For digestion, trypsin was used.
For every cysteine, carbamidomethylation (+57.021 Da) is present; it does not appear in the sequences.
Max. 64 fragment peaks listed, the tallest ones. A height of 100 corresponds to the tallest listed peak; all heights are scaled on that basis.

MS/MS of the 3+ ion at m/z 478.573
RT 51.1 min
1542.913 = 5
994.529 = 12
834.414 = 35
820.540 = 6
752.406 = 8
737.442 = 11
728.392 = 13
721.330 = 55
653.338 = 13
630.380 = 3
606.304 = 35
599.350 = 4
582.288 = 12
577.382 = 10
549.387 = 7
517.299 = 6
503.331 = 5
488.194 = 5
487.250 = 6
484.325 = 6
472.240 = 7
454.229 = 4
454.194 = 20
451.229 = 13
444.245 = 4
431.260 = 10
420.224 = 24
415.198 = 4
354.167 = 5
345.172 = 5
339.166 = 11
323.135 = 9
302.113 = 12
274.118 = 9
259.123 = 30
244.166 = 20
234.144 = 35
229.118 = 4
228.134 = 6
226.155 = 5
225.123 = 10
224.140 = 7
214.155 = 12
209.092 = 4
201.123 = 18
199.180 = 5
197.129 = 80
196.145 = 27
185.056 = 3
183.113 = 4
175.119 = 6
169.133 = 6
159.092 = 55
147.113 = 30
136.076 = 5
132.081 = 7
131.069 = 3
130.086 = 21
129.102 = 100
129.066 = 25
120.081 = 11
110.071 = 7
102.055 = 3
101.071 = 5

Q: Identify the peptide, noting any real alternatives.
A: QIDDKIDWWSK (confidence 99%)

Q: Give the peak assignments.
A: y1-H2O at 129.102 | imm. W at 159.092 | y5 at 721.330 | y4 at 606.304 | y2 at 234.144 | y6 at 834.414 | y1 at 147.113 | y3 at 420.224 | y1-NH3 at 130.086 | b4-H2O at 454.194 | b5-H2O at 582.288 | a2 at 214.155 | b3-H2O at 339.166 | b2-NH3 at 225.123 | b2-H2O at 224.140 | internal-IDDK at 472.240 | a1 at 101.071 | internal-DWW at 488.194 | internal-IDW at 415.198